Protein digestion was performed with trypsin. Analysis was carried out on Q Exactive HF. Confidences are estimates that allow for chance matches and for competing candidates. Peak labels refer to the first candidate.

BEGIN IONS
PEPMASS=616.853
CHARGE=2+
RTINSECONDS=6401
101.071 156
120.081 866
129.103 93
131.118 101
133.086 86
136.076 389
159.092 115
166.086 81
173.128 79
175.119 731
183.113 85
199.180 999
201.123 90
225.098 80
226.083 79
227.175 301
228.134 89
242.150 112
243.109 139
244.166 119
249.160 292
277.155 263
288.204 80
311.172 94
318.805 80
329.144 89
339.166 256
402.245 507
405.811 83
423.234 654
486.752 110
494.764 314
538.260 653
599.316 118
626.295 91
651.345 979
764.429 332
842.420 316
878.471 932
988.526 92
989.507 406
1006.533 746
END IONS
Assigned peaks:
101.071 → immonium Q
120.081 → immonium F
175.119 → y1
199.180 → a2
227.175 → b2
228.134 → int NL
242.150 → int LQ
243.109 → int QN
423.234 → y3
494.764 → y8-H2O(2+)
538.260 → y4
651.345 → y5
764.429 → y6
878.471 → y7
988.526 → y8-H2O
989.507 → y8-NH3
1006.533 → y8
Match: LLQNLLN(deam)FTR
Match confidence: 99%
Calculated monoisotopic mass: 1231.6925 Da
Matched intensity: 69%
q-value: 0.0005
Protein: Polycystic kidney disease protein 1-like 1 (PKD1L1, A0A2B4SPA5)
Position in protein: 1280-1289
Taxon: Stylophora pistillata
Precursor neutral mass: 1231.691 Da